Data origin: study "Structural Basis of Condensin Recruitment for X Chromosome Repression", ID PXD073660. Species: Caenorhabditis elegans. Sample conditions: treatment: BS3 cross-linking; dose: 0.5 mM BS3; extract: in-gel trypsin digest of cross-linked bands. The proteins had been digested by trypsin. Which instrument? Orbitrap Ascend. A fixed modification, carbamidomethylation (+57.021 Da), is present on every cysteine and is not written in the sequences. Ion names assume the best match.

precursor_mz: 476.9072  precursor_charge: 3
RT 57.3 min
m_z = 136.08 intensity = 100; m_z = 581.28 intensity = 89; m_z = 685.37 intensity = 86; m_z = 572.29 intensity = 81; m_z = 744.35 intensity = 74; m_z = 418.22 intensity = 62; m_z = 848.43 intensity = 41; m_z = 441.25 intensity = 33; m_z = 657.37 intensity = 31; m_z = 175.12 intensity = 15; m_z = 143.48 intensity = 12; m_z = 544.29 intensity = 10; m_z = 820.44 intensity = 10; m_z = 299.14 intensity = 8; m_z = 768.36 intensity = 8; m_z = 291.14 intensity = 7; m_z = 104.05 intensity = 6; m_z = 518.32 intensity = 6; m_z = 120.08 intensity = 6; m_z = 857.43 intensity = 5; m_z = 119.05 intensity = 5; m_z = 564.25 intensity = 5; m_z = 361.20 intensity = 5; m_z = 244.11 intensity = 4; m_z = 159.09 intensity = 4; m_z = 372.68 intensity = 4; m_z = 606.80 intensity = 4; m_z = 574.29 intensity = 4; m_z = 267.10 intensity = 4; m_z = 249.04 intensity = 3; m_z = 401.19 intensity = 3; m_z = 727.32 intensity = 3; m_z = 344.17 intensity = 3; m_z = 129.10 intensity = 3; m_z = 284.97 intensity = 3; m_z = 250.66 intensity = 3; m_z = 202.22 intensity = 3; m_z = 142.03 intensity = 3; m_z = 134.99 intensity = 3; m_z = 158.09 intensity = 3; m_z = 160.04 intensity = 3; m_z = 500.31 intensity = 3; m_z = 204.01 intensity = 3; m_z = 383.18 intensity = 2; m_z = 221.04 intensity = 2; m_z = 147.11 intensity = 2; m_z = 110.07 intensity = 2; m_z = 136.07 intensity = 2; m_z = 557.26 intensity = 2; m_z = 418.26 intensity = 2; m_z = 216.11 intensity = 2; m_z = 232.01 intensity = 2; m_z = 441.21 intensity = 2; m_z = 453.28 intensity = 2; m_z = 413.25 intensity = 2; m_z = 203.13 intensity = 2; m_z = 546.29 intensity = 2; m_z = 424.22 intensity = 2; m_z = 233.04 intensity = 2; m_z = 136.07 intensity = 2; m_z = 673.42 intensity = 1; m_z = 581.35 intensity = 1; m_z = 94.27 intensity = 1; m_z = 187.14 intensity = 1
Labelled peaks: {"104.05": "immonium M", "136.08": "immonium Y", "158.09": "y1-NH3", "159.09": "immonium W", "175.12": "y1", "216.11": "int GW-CO", "244.11": "int GW", "291.14": "y4 2+", "344.17": "y2-NH3", "361.20": "y2", "372.68": "y5 2+", "401.19": "y3-NH3", "413.25": "a3", "418.22": "y3", "424.22": "b3-NH3", "441.25": "b3", "544.29": "a4", "564.25": "y4-NH3", "572.29": "b4", "581.28": "y4", "606.80": "y9-H2O 2+", "657.37": "a5", "685.37": "b5", "727.32": "y5-NH3", "744.35": "y5", "820.44": "a6", "848.43": "b6", "857.43": "y6"}
Likeliest peptide: [Acetyl]-RLEMIYYGWR
Conf.: 0.80
Alternative assignments: none in contention
Neutral mass: 1427.700 Da